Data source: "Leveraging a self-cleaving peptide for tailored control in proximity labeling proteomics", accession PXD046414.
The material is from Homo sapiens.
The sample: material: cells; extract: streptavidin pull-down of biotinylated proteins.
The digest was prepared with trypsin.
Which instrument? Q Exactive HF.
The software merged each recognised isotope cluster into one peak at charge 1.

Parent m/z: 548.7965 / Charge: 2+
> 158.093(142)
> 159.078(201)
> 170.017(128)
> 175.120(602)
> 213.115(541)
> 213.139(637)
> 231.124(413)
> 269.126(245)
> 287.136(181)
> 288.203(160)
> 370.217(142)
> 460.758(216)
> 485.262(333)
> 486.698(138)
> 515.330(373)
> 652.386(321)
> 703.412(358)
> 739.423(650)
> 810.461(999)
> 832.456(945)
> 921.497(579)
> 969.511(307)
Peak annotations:
* 175.120 = y1
* 288.203 = y2
* 515.330 = y4
* 652.386 = y5
* 739.423 = y6
* 370.217 = y6 2+
* 810.461 = y7
* 159.078 = b2
* 287.136 = b3
* 158.093 = y1-NH3
* 921.497 = y8-NH3
* 460.758 = y8-H2O 2+
* 269.126 = b3-H2O
Peptide matches:
1) GTQASHQVLR [very high, 99%]
PTMs: none | Molecular formula: C45H77N17O15 | Monoisotopic mass: 1095.5785 Da | Mass error: -0.1 ppm | Cleavages seen: 7 of 9 | Organism: Homo sapiens | Order not fixed by the main ion series: G1-T2, Q7-V8